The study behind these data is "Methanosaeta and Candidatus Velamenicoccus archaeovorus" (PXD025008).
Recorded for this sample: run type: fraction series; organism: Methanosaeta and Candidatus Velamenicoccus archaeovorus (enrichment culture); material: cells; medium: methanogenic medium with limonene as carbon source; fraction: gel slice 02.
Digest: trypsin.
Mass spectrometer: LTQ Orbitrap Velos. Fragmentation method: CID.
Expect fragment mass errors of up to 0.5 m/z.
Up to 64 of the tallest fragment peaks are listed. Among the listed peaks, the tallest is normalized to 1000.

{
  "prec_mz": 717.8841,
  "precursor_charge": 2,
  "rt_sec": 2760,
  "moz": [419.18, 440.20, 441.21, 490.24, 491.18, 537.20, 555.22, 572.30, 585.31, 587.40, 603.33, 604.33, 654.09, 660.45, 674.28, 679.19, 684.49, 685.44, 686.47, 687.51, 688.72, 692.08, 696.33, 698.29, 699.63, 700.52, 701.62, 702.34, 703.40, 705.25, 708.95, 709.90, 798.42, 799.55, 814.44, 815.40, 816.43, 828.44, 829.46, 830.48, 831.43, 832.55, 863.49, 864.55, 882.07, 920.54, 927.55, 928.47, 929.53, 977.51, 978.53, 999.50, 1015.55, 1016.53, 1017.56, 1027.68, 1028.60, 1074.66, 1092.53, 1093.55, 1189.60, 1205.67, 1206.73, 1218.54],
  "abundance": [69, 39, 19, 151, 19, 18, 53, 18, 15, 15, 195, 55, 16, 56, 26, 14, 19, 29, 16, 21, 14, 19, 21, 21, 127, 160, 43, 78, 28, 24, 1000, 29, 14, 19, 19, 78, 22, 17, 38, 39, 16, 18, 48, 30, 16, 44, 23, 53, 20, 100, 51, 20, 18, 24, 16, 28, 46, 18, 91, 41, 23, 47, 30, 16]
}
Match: QTIDGGFIIAGNTK
How sure: almost certain, 99%
Modified residues: none
Chemical formula: C63H103N17O21
Theoretical neutral mass: 1433.7514 Da
Error: +1.5 ppm
Intensity explained: 69%
Observed mass: 1433.754 Da
Order taken from the database: Q1-T2, F7-I8, G11-K14
Ions assigned: 419.18 y4 | 490.24 y5 | 603.33 y6 | 863.49 y8 | 920.54 y9 | 977.51 y10 | 1092.53 y11 | 1205.67 y12 | 1016.53 b10 | 440.20 b4-H2O | 555.22 b6-NH3 | 702.34 b7-NH3 | 815.40 b8-NH3 | 927.55 b9-H2O | 928.47 b9-NH3 | 708.95 precursor-H2O^2 | 491.18 y5 isotope | 604.33 y6 isotope | 703.40 b7-NH3 isotope | 816.43 b8-NH3 isotope | 864.55 y8 isotope | 929.53 b9-NH3 isotope | 978.53 y10 isotope | 1017.56 b10 isotope | 1093.55 y11 isotope | 1206.73 y12 isotope